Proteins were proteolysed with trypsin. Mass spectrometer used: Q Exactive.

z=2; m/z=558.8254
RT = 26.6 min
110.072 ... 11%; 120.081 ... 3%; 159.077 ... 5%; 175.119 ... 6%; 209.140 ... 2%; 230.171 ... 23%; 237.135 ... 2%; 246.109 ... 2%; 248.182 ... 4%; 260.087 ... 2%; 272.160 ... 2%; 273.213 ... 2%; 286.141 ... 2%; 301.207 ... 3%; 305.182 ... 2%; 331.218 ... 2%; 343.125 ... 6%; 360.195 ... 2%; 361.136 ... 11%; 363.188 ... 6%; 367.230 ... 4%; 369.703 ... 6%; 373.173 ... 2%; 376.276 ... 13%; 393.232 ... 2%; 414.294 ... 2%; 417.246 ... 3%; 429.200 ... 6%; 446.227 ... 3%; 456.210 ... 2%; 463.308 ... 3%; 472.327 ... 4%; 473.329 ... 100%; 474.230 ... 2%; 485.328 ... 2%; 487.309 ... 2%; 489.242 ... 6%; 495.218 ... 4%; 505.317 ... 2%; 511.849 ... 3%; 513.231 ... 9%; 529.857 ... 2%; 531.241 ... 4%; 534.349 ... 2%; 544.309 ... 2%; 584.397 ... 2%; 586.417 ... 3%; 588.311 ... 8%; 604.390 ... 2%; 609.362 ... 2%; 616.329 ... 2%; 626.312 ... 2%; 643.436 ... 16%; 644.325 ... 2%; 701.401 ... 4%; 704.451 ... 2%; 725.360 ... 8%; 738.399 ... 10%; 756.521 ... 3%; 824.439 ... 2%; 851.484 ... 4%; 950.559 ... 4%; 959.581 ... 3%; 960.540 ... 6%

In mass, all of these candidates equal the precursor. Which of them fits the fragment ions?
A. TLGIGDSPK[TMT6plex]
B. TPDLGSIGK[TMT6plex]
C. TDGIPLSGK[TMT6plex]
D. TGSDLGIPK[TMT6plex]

D
The b and y ion matches total 4 for A, 1 for B, 1 for C and 10 for D.

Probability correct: 0.99
Annotation: 376.276: y1 | 473.329: y2 | 586.417: y3 | 643.436: y4 | 756.521: y5 | 159.077: b2 | 246.109: b3 | 361.136: b4 | 531.241: b6 | 644.325: b7 | 343.125: b4-H2O | 456.210: b5-H2O | 513.231: b6-H2O | 626.312: b7-H2O | 616.329: a7 | 260.087: int. GSD | 286.141: int. DLG | 373.173: int. GSDL | 230.171: tag ion